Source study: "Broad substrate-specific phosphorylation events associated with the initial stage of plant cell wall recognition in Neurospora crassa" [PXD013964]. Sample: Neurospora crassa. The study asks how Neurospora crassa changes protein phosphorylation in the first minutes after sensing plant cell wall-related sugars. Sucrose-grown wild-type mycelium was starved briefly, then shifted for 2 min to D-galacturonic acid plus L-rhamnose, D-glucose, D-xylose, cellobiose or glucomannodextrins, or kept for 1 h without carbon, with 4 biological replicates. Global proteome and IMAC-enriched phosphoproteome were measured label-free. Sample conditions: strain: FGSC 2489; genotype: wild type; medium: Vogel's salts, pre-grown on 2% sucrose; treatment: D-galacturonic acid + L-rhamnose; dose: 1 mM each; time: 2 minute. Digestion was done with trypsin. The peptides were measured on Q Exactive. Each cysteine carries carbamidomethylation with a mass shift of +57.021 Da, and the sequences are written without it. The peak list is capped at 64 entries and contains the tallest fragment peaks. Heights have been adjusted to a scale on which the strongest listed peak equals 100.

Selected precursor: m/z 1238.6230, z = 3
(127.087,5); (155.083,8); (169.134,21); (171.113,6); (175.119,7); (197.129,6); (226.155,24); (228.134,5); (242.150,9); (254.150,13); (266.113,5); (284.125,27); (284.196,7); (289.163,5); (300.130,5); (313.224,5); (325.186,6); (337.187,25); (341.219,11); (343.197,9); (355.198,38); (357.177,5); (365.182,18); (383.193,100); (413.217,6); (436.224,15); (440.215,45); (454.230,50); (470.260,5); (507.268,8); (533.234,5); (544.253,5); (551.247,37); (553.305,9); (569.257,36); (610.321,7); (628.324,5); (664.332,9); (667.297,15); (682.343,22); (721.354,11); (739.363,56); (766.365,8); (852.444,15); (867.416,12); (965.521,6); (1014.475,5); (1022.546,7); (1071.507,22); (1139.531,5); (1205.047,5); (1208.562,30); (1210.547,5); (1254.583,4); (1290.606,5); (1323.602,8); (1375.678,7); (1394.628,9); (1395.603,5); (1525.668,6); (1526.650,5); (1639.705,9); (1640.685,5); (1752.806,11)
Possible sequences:
1. [Acetyl]-SGPVADIGLIGLAVMGQNLILNMADHGFTVCAFNR | confident
Matched intensity: 81%
Bonds covered: 27 of 34
Source protein: 6-phosphogluconate dehydrogenase, decarboxylating (ppm-2, Q7SFZ4)
Position in protein: 2-36
Measured neutral mass: 3712.847 Da
Labelled peaks: internal-GP-CO (127.087), internal-GP (155.083), internal-PV-CO (169.134), internal-VA (171.113), y1 (175.119), internal-PV (197.129), internal-NL (228.134), internal-GLA (242.150), internal-GPV (254.150), b3-H2O (266.113), b3 (284.125), internal-IGL (284.196), y2 (289.163), internal-GQN (300.130), internal-GPVA (325.186), internal-NLI (341.219), a4 (355.198), internal-ADIG (357.177), b4-H2O (365.182), b4 (383.193), internal-GQNL (413.217), y3 (436.224), b5 (454.230), y4 (507.268), b6-H2O (551.247), b6 (569.257), b7-H2O (664.332), y5 (667.297), b7 (682.343), b8-H2O (721.354), b8 (739.363), y6 (766.365), b9 (852.444), y7 (867.416), b10 (965.521), y8 (1014.475), b11 (1022.546), y9 (1071.507), y20++ (1139.531), y21++ (1205.047), y10 (1208.562), y22++ (1254.583), y11 (1323.602), y12 (1394.628), y13 (1525.668), y14 (1639.705), y15 (1752.806)